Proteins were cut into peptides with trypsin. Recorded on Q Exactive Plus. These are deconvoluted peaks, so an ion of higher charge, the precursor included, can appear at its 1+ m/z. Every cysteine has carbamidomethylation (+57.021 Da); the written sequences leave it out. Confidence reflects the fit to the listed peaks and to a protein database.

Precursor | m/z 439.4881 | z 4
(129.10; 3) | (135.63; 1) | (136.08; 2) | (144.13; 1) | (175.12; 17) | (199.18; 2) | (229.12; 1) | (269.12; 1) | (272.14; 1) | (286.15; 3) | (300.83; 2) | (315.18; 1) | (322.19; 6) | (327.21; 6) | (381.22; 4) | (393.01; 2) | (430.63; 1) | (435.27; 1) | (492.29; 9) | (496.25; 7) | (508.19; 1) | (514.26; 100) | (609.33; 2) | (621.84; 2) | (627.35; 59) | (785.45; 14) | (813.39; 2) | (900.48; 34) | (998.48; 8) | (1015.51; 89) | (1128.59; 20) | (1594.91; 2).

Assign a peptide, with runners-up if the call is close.
1. ERLDLIDDRHGIFR - 99%

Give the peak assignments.
m/z 175.12: y1
m/z 322.19: y2
m/z 435.27: y3
m/z 492.29: y4
m/z 315.18: y5^2
m/z 785.45: y6
m/z 900.48: y7
m/z 300.83: y7^3
m/z 1015.51: y8
m/z 1128.59: y9
m/z 286.15: b2
m/z 514.26: b4
m/z 627.35: b5
m/z 998.48: y8-17
m/z 269.12: b2-17
m/z 381.22: b3-18
m/z 496.25: b4-18
m/z 609.33: b5-18
m/z 229.12: internal LD
m/z 272.14: internal DR

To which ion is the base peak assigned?
m/z 514.26 corresponds to b4, i.e. the first 4 residues (ERLD), charge 1+.